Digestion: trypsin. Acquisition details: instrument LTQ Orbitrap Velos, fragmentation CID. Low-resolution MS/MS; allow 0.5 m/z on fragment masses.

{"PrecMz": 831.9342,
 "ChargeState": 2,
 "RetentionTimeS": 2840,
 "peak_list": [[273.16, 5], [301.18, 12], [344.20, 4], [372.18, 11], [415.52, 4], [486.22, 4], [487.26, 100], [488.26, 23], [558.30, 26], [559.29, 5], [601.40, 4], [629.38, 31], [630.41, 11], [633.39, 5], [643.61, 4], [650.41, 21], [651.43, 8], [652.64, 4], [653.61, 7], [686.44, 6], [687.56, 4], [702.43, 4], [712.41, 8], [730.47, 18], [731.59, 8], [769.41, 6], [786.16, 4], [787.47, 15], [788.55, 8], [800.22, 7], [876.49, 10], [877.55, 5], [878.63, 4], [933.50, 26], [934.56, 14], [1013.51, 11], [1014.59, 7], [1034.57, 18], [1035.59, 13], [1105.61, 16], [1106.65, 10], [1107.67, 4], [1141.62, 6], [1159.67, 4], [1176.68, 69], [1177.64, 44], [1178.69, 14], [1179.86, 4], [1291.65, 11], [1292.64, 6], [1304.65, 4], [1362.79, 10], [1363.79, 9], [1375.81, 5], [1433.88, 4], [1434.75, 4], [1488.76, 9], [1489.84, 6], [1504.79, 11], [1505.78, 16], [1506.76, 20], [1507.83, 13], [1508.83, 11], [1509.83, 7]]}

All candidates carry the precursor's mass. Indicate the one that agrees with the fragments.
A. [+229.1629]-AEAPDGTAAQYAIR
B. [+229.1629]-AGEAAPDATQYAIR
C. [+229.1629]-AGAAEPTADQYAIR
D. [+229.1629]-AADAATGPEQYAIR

The answer is D. Matched b and y fragment ions: 8 for A, 15 for B, 11 for C and 20 for D.

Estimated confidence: high, 99%
Annotation: 650.41 (y5), 876.49 (y7), 933.50 (y8), 1034.57 (y9), 1105.61 (y10), 1176.68 (y11), 1291.65 (y12), 1362.79 (y13), 301.18 (b1), 372.18 (b2), 487.26 (b3), 558.30 (b4), 629.38 (b5), 730.47 (b6), 787.47 (b7), 1013.51 (b9), 1141.62 (b10), 1304.65 (b11), 1375.81 (b12), 1488.76 (b13), 633.39 (y5-NH3), 1159.67 (y11-NH3), 712.41 (b6-H2O), 769.41 (b7-H2O), 273.16 (a1), 344.20 (a2), 601.40 (a5), 702.43 (a6), 488.26 (b3 iso1), 559.29 (b4 iso1), 630.41 (b5 iso1), 651.43 (y5 iso1), 731.59 (b6 iso1), 788.55 (b7 iso1), 877.55 (y7 iso1), 934.56 (y8 iso1), 1014.59 (b9 iso1), 1035.59 (y9 iso1), 1106.65 (y10 iso1), 1177.64 (y11 iso1), 1292.64 (y12 iso1), 1363.79 (y13 iso1), 1489.84 (b13 iso1)